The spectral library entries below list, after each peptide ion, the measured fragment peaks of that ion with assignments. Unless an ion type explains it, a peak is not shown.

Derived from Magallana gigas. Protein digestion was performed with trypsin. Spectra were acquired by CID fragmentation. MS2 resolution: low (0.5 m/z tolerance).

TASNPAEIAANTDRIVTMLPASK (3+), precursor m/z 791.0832
374.15	6	b(4)
402.29	16	y(4)
515.35	8	y(5)
646.39	11	y(6)
671.24	4	b(7)
723.68	12	y(13)++
747.44	34	y(7)
748.42	15	y(7) 13C
759.17	24	y(14)++
813.24	13	b(16)++
846.39	20	y(8)
847.51	5	y(8) 13C
851.24	42	y(16)++
915.54	13	y(17)++
985.72	20	b(19)++
999.60	87	y(19)++
1056.57	22	y(20)++
1100.09	100	y(21)++
Confidence in the match: very strong